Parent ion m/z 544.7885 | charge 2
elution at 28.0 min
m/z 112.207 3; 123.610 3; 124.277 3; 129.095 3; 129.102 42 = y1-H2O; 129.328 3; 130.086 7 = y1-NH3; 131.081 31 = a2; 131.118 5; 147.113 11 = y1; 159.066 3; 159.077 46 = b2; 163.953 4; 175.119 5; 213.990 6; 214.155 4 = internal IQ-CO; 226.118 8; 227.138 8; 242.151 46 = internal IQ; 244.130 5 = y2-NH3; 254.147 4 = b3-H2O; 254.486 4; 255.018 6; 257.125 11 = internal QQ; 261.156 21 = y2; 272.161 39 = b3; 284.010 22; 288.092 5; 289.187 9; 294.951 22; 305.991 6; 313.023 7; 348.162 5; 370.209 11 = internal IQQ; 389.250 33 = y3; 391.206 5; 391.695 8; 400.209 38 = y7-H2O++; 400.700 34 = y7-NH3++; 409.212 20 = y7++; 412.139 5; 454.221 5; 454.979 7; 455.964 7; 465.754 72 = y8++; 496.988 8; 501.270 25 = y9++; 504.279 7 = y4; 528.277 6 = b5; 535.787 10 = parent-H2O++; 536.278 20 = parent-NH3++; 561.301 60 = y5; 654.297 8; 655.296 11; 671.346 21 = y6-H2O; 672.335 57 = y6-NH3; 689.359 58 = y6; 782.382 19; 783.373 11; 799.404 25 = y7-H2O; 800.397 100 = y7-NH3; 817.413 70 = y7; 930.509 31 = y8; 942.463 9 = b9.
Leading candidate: SAIQQGDKNK
How sure: 0.99
PTMs: none
Formula: C44H77N15O17
Matched intensity: 81%
Backbone bonds with an ion: 9 of 9
Source protein: Fanconi anemia group M protein (FANCM, Q8IYD8)
Location: 432-441

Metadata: The sample under study is from Homo sapiens. The fragments were produced by HCD.